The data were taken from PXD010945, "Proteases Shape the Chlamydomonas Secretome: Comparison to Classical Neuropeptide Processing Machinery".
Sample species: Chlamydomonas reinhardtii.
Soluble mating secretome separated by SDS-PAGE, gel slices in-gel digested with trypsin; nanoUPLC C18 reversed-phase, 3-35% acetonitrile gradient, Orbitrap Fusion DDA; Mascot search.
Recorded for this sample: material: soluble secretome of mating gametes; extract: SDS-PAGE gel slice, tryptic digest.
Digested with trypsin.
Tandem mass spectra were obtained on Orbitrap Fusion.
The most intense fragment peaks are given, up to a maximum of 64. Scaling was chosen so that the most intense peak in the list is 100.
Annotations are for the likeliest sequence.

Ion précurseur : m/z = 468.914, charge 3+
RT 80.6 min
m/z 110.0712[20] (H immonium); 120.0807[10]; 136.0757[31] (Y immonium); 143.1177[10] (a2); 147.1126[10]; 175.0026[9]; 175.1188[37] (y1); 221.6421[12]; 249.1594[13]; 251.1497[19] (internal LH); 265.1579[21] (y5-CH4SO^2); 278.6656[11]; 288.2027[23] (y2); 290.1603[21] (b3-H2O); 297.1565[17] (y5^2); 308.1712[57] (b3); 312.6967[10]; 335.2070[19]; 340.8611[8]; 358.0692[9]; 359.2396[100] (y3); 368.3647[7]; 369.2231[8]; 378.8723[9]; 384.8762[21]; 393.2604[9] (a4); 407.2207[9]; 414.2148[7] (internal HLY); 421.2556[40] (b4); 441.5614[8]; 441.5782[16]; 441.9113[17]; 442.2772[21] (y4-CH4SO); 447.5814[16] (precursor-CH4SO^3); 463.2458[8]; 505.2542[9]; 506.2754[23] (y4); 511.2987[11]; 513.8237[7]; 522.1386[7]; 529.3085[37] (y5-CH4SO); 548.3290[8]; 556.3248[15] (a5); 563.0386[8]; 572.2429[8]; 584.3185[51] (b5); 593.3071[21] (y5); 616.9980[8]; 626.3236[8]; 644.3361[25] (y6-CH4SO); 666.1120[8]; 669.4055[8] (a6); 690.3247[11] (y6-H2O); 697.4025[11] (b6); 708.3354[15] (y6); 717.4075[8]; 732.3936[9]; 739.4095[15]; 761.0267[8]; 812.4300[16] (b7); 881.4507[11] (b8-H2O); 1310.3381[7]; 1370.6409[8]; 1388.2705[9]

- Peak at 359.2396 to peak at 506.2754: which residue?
  The two peaks differ by 147.0358; this matches methionine (M) with oxidation, residue mass 147.0354.

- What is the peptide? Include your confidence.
  GLHLYLDSM[+15.9949]AIR, probability 99%

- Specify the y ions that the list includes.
  y1, y2, y3, y4, y5 and y6.